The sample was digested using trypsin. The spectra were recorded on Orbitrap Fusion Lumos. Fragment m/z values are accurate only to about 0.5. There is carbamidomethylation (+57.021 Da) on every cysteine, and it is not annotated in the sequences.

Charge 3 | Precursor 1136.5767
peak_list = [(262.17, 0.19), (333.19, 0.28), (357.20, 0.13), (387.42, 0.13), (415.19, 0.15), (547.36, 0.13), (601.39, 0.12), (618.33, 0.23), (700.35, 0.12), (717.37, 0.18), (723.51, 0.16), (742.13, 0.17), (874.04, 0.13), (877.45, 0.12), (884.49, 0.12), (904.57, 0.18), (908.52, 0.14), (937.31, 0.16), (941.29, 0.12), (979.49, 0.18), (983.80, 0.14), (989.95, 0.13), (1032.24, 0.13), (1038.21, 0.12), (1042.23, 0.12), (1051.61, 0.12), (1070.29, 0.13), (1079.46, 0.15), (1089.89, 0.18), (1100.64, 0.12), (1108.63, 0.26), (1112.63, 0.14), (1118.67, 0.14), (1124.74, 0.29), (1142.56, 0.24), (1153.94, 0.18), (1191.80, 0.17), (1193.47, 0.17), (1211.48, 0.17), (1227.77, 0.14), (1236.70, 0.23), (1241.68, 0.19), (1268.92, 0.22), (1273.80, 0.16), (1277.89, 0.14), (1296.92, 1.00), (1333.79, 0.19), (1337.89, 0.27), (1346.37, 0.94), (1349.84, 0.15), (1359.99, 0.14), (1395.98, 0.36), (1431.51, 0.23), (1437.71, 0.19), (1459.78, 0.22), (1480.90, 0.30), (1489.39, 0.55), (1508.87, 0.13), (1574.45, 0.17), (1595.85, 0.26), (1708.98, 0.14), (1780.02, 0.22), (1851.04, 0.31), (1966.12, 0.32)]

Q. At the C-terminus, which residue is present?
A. K (lysine).

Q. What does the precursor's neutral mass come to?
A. That works out to 3406.708 Da: (m/z − 1.00728) × 3.

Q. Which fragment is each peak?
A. y6 = 723.51, y8 = 908.52, y9 = 979.49, y10 = 1108.63, y11 = 1236.70, y12 = 1349.84, y13 = 1480.90, y14 = 1595.85, y15 = 1708.98, y16 = 1780.02, y17 = 1851.04, y18 = 1966.12, y18 2+ = 983.80, y20 2+ = 1089.89, y21 2+ = 1153.94, y22 2+ = 1211.48, y24 2+ = 1296.92, y25 2+ = 1346.37, y26 2+ = 1395.98, y27 2+ = 1431.51, b2 = 262.17, b3 = 333.19, b5 = 547.36, b6 = 618.33, b7 = 717.37, b4-NH3 = 415.19, b6-NH3 = 601.39, b7-NH3 = 700.35, b24-H2O 2+ = 1241.68

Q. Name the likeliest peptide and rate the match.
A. FNAVDAVVGNDQLVDAAIDMLKEANAGKLDYK
Confidence: high

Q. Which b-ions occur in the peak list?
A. b2, b3, b5, b6 and b7.

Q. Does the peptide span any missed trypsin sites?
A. Missed after K22 and K28; count 2.

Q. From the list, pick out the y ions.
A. y6, y8, y9, y10, y11, y12, y13, y14, y15, y16, y17, y18, y20, y21, y22, y24, y25, y26 and y27.

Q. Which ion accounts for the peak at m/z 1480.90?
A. The ion y13 gives the peak at m/z 1480.90; it corresponds to the last 13 residues (MLKEANAGKLDYK), charge 1+.